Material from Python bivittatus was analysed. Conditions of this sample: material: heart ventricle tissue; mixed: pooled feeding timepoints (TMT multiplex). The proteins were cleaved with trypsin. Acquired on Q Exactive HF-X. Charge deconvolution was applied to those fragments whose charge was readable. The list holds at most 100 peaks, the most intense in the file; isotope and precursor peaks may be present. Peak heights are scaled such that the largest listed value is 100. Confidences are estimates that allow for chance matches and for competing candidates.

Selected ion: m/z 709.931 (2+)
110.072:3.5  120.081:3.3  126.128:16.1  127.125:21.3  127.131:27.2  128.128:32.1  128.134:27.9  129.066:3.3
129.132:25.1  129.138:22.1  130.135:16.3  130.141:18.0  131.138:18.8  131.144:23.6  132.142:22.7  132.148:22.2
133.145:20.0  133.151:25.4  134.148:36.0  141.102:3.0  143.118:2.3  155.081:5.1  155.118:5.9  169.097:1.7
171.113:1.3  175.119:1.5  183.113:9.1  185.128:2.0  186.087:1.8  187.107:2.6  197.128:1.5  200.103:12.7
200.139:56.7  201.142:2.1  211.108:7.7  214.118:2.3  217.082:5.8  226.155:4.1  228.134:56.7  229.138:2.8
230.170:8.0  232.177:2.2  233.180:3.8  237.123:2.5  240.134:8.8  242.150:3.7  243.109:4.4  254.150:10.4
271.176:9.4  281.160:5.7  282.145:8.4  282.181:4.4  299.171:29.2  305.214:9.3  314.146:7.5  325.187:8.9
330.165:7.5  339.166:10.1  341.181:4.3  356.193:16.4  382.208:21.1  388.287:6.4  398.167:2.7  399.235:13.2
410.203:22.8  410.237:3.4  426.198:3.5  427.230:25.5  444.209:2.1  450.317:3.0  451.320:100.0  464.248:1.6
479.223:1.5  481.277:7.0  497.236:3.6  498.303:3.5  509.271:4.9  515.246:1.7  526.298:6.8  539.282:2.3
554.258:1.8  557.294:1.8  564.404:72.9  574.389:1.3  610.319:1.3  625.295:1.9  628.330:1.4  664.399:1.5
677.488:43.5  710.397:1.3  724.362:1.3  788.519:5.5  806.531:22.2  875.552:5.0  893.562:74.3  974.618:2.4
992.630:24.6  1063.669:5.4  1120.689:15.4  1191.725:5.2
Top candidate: NLAGAVSELLK(tmtpro) - 0.99
Share of listed intensity explained: 86%; Cleavages seen: 9 of 10; Protein match: Talin-1 isoform X1 (TLN1, A0A9F2WIY9); Position in protein: 614-624; Taxon: Python bivittatus; Observed mass: 1417.847 Da; Stretches of unproven order: N1-L2
Peak annotations:
126.128 tag reporter
127.125 tag reporter
127.131 tag reporter
128.128 tag reporter
128.134 tag reporter
129.066 int(AG)
129.132 tag reporter
129.138 tag reporter
130.135 tag reporter
130.141 tag reporter
131.138 tag reporter
131.144 tag reporter
132.142 tag reporter
132.148 tag reporter
133.145 tag reporter
133.151 tag reporter
134.148 tag reporter
143.118 int(AV-CO)
169.097 int(VS-H2O)
171.113 int(AV)
185.128 int(LA)
187.107 int(VS)
200.103 int(AGA)
200.139 a2
201.142 a2 M+1
211.108 b2-NH3
217.082 int(SE)
228.134 b2
229.138 b2 M+1
242.150 int(LAG)
271.176 a3
281.160 b3-H2O
282.145 b3-NH3
299.171 b3
305.214 cleaved tag
330.165 int(SEL)
339.166 b4-NH3
356.193 b4
399.235 a5
410.203 b5-NH3
427.230 b5
451.320 y1
498.303 a6
509.271 b6-NH3
526.298 b6
564.404 y2
677.488 y3
724.362 b8-H2O
788.519 y4-H2O
806.531 y4
875.552 y5-H2O
893.562 y5
974.618 y6-H2O
992.630 y6
1063.669 y7
1120.689 y8
1191.725 y9